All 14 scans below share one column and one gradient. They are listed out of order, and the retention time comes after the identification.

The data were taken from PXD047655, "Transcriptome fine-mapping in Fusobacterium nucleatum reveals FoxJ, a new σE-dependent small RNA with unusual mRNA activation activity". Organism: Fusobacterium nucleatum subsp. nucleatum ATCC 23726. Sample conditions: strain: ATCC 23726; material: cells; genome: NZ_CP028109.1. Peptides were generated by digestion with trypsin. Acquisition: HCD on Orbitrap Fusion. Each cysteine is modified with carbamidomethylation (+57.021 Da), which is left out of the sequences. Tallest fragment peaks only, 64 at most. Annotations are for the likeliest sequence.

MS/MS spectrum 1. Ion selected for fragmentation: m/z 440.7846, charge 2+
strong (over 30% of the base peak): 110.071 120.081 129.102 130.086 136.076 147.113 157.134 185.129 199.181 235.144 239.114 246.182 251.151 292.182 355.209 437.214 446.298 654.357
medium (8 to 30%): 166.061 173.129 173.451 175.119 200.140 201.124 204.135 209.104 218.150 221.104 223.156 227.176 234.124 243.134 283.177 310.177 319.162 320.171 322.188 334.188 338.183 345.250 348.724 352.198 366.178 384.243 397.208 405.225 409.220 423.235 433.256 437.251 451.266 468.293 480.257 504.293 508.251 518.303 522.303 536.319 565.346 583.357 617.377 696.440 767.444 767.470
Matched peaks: 129.102 is y1-H2O | 110.071 is immonium H | 147.113 is y1 | 130.086 is y1-NH3 | 157.134 is a2 | 185.129 is b2 | 446.298 is y4 | 246.182 is y2 | 292.182 is y5++ | 322.188 is int ALH | 583.357 is y5 | 338.183 is int HTV | 352.198 is int LHT | 437.251 is int HTVV | 423.235 is int ALHT | 451.266 is int LHTV | 536.319 is b5 | 565.346 is y5-H2O | 334.188 is int LHT-H2O | 345.250 is y3 | 696.440 is y6 | 617.377 is b6-H2O | 348.724 is y6++ | 320.171 is int HTV-H2O | 283.177 is y5-H2O++ | 384.243 is y7++
Interpretation: LALHTVVK
Assignment confidence: almost certain
Close rivals: none
Likely co-fragmented peptide: LLADLHAK, charge 2, m/z 440.77; its peaks: 218.150 is y2 | 227.176 is b2 | 355.209 is y3 | 468.293 is y4 | 654.357 is y6 | 767.444 is y7
Elution time: 49.4 minutes

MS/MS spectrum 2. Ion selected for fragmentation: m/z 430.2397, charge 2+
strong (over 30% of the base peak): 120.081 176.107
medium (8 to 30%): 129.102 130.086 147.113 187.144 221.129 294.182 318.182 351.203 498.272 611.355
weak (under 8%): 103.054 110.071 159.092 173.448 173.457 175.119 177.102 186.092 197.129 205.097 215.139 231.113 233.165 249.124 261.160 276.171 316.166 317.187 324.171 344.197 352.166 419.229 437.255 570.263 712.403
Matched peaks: 120.081 is immonium F | 498.272 is y4 | 351.203 is y3 | 147.113 is y1 | 221.129 is a2 | 294.182 is y2 | 129.102 is y1-H2O | 187.144 is int TI-CO | 611.355 is y5 | 130.086 is y1-NH3 | 318.182 is int IFG | 712.403 is y6 | 233.165 is int IF-CO | 205.097 is int FG | 261.160 is int IF | 177.102 is int FG-CO | 249.124 is b2 | 231.113 is b2-H2O | 215.139 is int TI | 197.129 is int TI-H2O | 276.171 is y2-H2O | 352.166 is int FGF | 344.197 is b3-H2O | 419.229 is int TIFG
Interpretation: FTIFGFK
Assignment confidence: almost certain
Close rivals: none
Elution time: 104.1 minutes

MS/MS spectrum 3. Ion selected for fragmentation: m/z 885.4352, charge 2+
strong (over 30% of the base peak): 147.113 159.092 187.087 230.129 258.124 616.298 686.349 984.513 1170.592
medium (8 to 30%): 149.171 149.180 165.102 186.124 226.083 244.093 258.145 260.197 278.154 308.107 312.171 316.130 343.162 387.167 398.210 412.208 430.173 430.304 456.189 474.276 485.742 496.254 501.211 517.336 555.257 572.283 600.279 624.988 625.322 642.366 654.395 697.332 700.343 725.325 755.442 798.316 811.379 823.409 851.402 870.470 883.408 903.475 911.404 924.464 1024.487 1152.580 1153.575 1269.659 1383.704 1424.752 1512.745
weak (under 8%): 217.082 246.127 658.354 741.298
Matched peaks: 258.124 is b2 | 1170.592 is y10 | 230.129 is a2 | 984.513 is y9 | 147.113 is y1 | 159.092 is immonium W | 517.336 is y5 | 755.442 is y7 | 244.093 is int EN | 654.395 is y6 | 260.197 is y2 | 600.279 is b5 | 387.167 is b3 | 870.470 is y8 | 501.211 is b4 | 343.162 is int ENV | 1383.704 is y12 | 226.083 is int EN-H2O | 1269.659 is y11 | 1153.575 is y10-NH3 | 430.304 is y4 | 430.173 is int WEN | 316.130 is int WE | 1152.580 is y10-H2O | 572.283 is a5 | 1512.745 is y13 | 258.145 is int SGI | 217.082 is int DT
Interpretation: AWENVWNDTHSGILK
Assignment confidence: almost certain
Close rivals: none
Elution time: 88.3 minutes

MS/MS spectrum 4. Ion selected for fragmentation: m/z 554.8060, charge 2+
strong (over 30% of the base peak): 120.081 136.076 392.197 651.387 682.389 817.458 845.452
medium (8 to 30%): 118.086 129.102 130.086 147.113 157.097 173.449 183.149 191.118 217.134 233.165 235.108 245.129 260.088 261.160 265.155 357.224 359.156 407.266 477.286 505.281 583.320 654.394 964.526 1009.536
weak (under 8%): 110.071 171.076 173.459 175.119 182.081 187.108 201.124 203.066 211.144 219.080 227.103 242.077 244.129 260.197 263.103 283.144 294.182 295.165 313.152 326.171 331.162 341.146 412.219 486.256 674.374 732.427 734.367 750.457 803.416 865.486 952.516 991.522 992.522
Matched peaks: 120.081 is immonium F | 651.387 is y5 | 392.197 is int PFF | 129.102 is a2 | 157.097 is b2 | 147.113 is y1 | 407.266 is y3 | 1009.536 is y9 | 130.086 is y1-NH3 | 359.156 is b4 | 260.088 is int GSD | 505.281 is int PFFI | 242.077 is int GSD-H2O | 260.197 is y2 | 331.162 is a4 | 341.146 is b4-H2O | 750.457 is y6 | 952.516 is y8 | 244.129 is b3 | 991.522 is y9-H2O | 865.486 is y7
Interpretation: VGSDVPFFIK
Assignment confidence: almost certain
Close rivals: none
Elution time: 94.5 minutes

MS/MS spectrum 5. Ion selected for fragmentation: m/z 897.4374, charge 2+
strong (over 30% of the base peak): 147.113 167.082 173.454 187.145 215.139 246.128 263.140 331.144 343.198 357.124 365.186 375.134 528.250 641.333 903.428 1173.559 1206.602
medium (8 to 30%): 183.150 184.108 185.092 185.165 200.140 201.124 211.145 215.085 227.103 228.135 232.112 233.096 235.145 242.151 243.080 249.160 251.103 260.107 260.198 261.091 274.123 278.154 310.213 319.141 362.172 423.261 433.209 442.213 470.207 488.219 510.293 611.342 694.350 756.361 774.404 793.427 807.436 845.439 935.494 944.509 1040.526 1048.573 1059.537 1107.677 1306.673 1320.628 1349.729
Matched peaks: 187.145 is a2 | 215.139 is b2 | 343.198 is b3 | 528.250 is y4 | 365.186 is y3 | 903.428 is y7 | 147.113 is y1 | 1173.559 is y10 | 641.333 is y5 | 1320.628 is y11 | 756.361 is y6 | 362.172 is int VFD | 278.154 is y2 | 319.141 is int FGN
Interpretation: TLQMFGNVFDLYSMK
Assignment confidence: almost certain
Close rivals: none
Elution time: 125.3 minutes

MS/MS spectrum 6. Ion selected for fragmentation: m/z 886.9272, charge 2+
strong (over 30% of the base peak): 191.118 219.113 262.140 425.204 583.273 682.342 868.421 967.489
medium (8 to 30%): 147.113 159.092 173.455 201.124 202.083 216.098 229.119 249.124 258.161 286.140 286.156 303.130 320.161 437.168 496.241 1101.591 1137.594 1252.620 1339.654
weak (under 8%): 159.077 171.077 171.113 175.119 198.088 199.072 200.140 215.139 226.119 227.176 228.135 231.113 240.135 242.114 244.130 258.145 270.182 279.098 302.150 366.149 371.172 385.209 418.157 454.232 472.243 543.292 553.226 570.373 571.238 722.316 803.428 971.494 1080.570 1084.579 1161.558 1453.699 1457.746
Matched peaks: 583.273 is y5 | 868.421 is y7 | 191.118 is a2 | 682.342 is y6 | 219.113 is b2 | 425.204 is y3 | 967.489 is y8 | 262.140 is y2 | 496.241 is y4 | 147.113 is y1 | 216.098 is int TN | 286.156 is int VW | 1137.594 is y10 | 159.092 is immonium W | 1339.654 is y12 | 320.161 is b3 | 1252.620 is y11 | 258.161 is int VW-CO | 249.124 is int FT | 437.168 is int SAYD | 286.140 is int DGL | 202.083 is int NS | 303.130 is int TNS | 302.150 is b3-H2O | 1080.570 is y9 | 244.130 is y2-H2O | 240.135 is int VSA-H2O | 279.098 is int YD | 1453.699 is y13 | 159.077 is int SA | 198.088 is int TN-H2O | 418.157 is int TNSD | 385.209 is int DGLV | 231.113 is int FT-H2O | 258.145 is int VSA | 171.113 is int GL | 270.182 is int GLV
Interpretation: AFTNSDGLVWVSAYDK
Assignment confidence: almost certain
Close rivals: none
Elution time: 99.7 minutes

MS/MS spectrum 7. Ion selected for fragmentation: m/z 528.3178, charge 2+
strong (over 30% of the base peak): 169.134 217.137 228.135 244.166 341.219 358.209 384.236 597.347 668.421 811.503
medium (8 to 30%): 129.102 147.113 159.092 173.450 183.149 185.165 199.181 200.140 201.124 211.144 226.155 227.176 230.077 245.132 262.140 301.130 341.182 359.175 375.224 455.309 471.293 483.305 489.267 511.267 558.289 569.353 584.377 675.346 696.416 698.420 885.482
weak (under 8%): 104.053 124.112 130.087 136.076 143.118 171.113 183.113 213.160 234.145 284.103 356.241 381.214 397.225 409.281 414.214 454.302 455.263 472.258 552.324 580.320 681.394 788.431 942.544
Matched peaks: 217.137 is a2 | 244.166 is y2 | 341.219 is int LNL | 811.503 is y7 | 245.132 is b2 | 147.113 is y1 | 129.102 is y1-H2O | 341.182 is y3-NH3 | 471.293 is y4 | 584.377 is y5 | 226.155 is y2-H2O | 359.175 is int MLN | 130.087 is y1-NH3 | 942.544 is y8 | 454.302 is int LNLI | 104.053 is immonium M | 681.394 is b6-NH3 | 455.263 is int NLIN | 472.258 is b4
Interpretation: LMLNLINPK
Assignment confidence: almost certain
Close rivals: none
Elution time: 92.2 minutes

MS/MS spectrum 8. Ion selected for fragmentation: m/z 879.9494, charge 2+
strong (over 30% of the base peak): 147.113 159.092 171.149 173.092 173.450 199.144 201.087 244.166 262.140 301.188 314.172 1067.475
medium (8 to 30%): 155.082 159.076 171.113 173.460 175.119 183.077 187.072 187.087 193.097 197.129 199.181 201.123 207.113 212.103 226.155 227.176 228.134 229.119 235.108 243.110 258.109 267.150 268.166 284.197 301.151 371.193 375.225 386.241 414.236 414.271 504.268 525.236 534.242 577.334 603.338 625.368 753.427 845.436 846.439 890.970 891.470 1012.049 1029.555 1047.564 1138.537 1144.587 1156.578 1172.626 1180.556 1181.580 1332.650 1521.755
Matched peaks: 201.087 is b2 | 314.172 is b3 | 147.113 is y1 | 262.140 is y2 | 173.092 is a2 | 1332.650 is y12 | 504.268 is y4 | 603.338 is y5 | 1029.555 is y9 | 1144.587 is y10 | 183.077 is b2-H2O | 284.197 is int LLG | 845.436 is y7 | 1156.578 is b11 | 375.225 is y3
Interpretation: EALLGMDALNQVEIDK
Assignment confidence: almost certain
Close rivals: none
Elution time: 115.4 minutes

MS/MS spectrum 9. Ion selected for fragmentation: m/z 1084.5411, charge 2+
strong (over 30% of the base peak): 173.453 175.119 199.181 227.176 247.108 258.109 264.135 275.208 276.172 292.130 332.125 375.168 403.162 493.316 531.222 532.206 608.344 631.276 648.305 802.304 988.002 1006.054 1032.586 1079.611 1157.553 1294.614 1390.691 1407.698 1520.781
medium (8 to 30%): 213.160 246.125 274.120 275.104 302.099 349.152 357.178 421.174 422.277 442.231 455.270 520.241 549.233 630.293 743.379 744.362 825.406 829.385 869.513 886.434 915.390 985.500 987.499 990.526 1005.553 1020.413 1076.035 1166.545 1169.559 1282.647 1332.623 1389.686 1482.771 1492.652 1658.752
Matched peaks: 532.206 is b5-NH3 | 1294.614 is y11 | 1157.553 is y10 | 631.276 is b6-NH3 | 275.208 is y2 | 1407.698 is y12 | 403.162 is b4-NH3 | 276.172 is int FK | 608.344 is y5 | 1520.781 is y13 | 531.222 is b5-H2O | 258.109 is int GAE | 493.316 is y4 | 264.135 is a2 | 648.305 is b6 | 199.181 is int IL-CO | 292.130 is b2 | 332.125 is b3-NH3 | 227.176 is int IL | 1390.691 is y12-H2O M+1 | 630.293 is b6-H2O | 985.500 is y8 | 744.362 is b7-NH3 | 357.178 is int GAEV | 349.152 is b3 | 422.277 is y3 | 1389.686 is y12-H2O | 549.233 is b5 | 302.099 is int DDA | 1658.752 is b15-NH3 | 743.379 is b7-H2O | 829.385 is b15-H2O++ | 1166.545 is b11-NH3 | 1076.035 is parent-NH3++ | 275.104 is b2-NH3 | 274.120 is b2-H2O | 1282.647 is b12 | 886.434 is y7 | 213.160 is int VI | 421.174 is int YGAE
Interpretation: QYGAEVILHGDVYDDAFKK
Assignment confidence: almost certain
Close rivals: none
Elution time: 83.4 minutes

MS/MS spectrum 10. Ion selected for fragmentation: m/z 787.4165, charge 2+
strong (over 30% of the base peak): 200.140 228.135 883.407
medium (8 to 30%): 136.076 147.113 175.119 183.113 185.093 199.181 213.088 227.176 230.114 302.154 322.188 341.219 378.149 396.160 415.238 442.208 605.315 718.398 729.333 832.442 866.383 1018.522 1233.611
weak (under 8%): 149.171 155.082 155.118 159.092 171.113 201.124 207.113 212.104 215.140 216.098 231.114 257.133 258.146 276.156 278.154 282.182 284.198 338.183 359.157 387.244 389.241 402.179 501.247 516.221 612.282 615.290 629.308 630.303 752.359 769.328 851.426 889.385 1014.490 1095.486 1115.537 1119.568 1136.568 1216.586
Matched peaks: 200.140 is a2 | 228.135 is b2 | 605.315 is y5 | 341.219 is b3 | 832.442 is y7 | 1233.611 is y10 | 718.398 is y6 | 147.113 is y1 | 1018.522 is y8 | 389.241 is y3 | 1119.568 is y9 | 159.092 is immonium W | 276.156 is y2 | 1216.586 is y10-NH3 | 258.146 is y2-H2O | 402.179 is int NTW | 516.221 is int NTWN
Interpretation: NLINTWNISEIEK
Assignment confidence: almost certain
Close rivals: none
Likely co-fragmented peptide: IGMILTQEFDDPDPGNNYYR, charge 3, m/z 786.70; its peaks: 171.113 is b2 | 175.119 is y1 | 302.154 is b3 | 338.183 is y2 | 415.238 is b4 | 501.247 is y3 | 615.290 is y4 | 729.333 is y5 | 883.407 is y7 | 1095.486 is y9
Elution time: 101.3 minutes

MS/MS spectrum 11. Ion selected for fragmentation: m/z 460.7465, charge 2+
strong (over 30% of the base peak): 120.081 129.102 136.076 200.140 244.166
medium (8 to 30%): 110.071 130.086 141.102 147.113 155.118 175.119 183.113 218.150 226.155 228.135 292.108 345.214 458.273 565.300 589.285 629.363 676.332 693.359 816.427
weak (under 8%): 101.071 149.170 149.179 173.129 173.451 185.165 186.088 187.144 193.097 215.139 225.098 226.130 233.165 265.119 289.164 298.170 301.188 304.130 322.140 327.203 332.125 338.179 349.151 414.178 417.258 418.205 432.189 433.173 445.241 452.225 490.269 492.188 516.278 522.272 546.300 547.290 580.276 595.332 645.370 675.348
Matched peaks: 200.140 is a2 | 244.166 is y2 | 129.102 is y1-H2O | 136.076 is immonium Y | 147.113 is y1 | 228.135 is b2 | 565.300 is y5 | 676.332 is y6-NH3 | 226.155 is y2-H2O | 693.359 is y6 | 130.086 is y1-NH3 | 345.214 is y3 | 349.151 is int QGY | 101.071 is immonium Q | 675.348 is y6-H2O | 322.140 is int GYT | 490.269 is y4-H2O | 547.290 is y5-H2O | 304.130 is int GYT-H2O | 265.119 is int YT | 338.179 is b3-H2O | 327.203 is y3-H2O | 186.088 is int QG
Interpretation: NLQGYTPK
Assignment confidence: highly likely
Close rivals: NIIAGSM(+15.99)AK (less likely)
More than one peptide fits the precursor and some of the fragments.
Elution time: 44.4 minutes

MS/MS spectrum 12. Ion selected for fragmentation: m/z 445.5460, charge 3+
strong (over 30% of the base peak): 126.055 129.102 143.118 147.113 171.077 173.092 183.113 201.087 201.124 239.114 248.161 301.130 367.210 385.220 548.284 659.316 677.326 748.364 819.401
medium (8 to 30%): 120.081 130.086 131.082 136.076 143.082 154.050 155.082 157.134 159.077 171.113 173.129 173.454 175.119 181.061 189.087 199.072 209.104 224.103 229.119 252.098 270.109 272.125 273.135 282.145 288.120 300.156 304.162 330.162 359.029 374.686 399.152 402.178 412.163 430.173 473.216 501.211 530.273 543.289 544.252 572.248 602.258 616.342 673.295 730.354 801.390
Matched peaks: 748.364 is y6 | 819.401 is y7 | 385.220 is y3 | 548.284 is y4 | 677.326 is y5 | 129.102 is y1-H2O | 367.210 is y3-H2O | 248.161 is y2 | 147.113 is y1 | 659.316 is y5-H2O | 199.072 is b2-H2O | 288.120 is b3 | 430.173 is int EYH | 136.076 is immonium Y | 730.354 is y6-H2O | 282.145 is int AEV-H2O | 530.273 is y4-H2O | 130.086 is y1-NH3 | 399.152 is b4-H2O | 270.109 is b3-H2O | 189.087 is a2 | 801.390 is y7-H2O | 402.178 is int YHT | 501.211 is int AEYH | 330.162 is y5-H2O++ | 300.156 is int AEV | 374.686 is y6++ | 412.163 is int EYH-H2O | 272.125 is int AAE
Interpretation: ESAEVAAEYHTK
Assignment confidence: almost certain
Close rivals: none
Elution time: 39.4 minutes

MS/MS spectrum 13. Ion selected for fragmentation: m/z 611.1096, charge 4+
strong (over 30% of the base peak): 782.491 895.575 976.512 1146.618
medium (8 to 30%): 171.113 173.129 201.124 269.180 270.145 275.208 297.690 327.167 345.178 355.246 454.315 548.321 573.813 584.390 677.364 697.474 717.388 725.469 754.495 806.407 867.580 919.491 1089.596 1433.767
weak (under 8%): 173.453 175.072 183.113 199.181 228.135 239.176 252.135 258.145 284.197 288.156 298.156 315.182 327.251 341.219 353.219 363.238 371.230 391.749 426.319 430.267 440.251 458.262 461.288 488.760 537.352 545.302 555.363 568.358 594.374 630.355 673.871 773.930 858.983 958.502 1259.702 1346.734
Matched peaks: 782.491 is b8 | 976.512 is y8 | 1146.618 is y10 | 895.575 is b9 | 867.580 is a9 | 717.388 is y13++ | 697.474 is a7 | 345.178 is int SSLG | 270.145 is int ISS-H2O | 806.407 is y6 | 725.469 is b7 | 754.495 is a8 | 1089.596 is y9 | 548.321 is y4 | 677.364 is y5 | 355.246 is b3 | 454.315 is b4 | 919.491 is y7 | 173.129 is int VT-CO | 201.124 is int VT | 573.813 is y10++ | 1433.767 is y13 | 269.180 is b5-H2O++ | 275.208 is y2 | 171.113 is int GL | 297.690 is b6-H2O++ | 1259.702 is y11 | 258.145 is int VTG | 773.930 is y14++ | 630.355 is y11++ | 673.871 is y12++ | 1346.734 is y12 | 461.288 is y3 | 555.363 is b5 | 537.352 is b5-H2O | 284.197 is int LGL | 426.319 is a4 | 228.135 is int GLG | 315.182 is int WK | 391.749 is b8++ | 488.760 is y8++ | 288.156 is int ISS | 958.502 is y8-H2O | 183.113 is int VT-H2O | 363.238 is b7++ | 858.983 is y16++ | 545.302 is y9++ | 594.374 is b6-H2O | 175.072 is int SS | 371.230 is int VTGL | 327.251 is a3 | 341.219 is int GLGL
Interpretation: RVVVTGLGLISSLGIGLEESWKK
Assignment confidence: almost certain
Close rivals: none
Elution time: 131.0 minutes

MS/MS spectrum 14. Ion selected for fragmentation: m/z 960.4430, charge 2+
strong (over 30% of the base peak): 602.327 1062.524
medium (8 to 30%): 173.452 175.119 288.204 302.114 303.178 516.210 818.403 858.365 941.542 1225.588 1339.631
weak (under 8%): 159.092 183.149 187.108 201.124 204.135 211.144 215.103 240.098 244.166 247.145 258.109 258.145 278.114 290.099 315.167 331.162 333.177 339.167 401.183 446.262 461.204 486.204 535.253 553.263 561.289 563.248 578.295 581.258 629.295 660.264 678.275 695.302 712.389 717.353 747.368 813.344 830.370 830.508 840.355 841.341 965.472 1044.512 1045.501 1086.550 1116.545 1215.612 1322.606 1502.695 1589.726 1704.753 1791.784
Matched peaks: 1062.524 is y9 | 602.327 is y5 | 1225.588 is y10 | 303.178 is y2 | 1339.631 is y11 | 175.119 is y1 | 858.365 is b7 | 818.403 is y7 | 830.370 is a7 | 581.258 is b5 | 563.248 is b5-H2O | 965.472 is y8 | 331.162 is b3 | 553.263 is a5 | 717.353 is y6 | 678.275 is b6-NH3 | 1589.726 is y13 | 1045.501 is y9-NH3 | 1502.695 is y12 | 841.341 is b7-NH3 | 1791.784 is y15 | 695.302 is b6 | 240.098 is int EQ-H2O | 461.204 is int PFTD | 1322.606 is y11-NH3 | 1704.753 is y14 | 258.109 is int EQ | 278.114 is int YN | 1044.512 is y9-H2O | 840.355 is b7-H2O | 290.099 is int SDS
Interpretation: KSDSYNYPFTDGLEQR
Assignment confidence: almost certain
Close rivals: none
Elution time: 74.9 minutes